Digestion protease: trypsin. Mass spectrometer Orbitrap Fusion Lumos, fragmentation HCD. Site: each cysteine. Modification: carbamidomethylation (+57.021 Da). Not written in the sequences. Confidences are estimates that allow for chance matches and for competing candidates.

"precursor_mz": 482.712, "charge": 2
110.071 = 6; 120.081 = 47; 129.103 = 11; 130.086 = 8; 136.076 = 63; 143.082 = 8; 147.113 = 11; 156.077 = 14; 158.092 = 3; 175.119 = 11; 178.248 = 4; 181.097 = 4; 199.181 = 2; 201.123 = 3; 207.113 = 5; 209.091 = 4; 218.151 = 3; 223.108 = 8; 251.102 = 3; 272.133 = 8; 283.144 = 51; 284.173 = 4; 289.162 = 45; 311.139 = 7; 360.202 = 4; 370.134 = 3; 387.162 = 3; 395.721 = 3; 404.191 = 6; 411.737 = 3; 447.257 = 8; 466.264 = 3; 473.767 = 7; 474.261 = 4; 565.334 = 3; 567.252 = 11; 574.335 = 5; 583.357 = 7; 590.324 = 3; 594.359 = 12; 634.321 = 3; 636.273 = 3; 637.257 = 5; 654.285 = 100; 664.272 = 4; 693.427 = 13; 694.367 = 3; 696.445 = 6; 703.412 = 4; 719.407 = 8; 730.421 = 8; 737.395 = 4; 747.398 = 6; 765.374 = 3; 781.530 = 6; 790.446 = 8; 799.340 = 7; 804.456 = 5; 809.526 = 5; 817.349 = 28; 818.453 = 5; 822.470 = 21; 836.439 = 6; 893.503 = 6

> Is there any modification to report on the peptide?
No, nothing to report.

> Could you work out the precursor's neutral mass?
(m/z − 1.00728) × 2 = 963.409 Da.

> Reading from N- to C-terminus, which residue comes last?
Arginine, R.

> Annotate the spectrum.
imm. F	120.081
imm. Y	136.076
y1-NH3	158.092
y1	175.119
int. YS-CO	223.108
int. YS	251.102
y2-NH3	272.133
a2	283.144
y2	289.162
b2	311.139
y3-NH3	387.162
y3	404.191
y4	567.252
y5-H2O	636.273
y5-NH3	637.257
y5	654.285
y6-H2O	799.340
y6	817.349

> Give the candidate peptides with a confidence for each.
1. FYSYDNR - 99%

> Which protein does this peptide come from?
CRISPR-associated protein Cas5 (Moth_1730, Q2RHQ8), residues 95 to 101 (not unique: other genes encoding it, 1).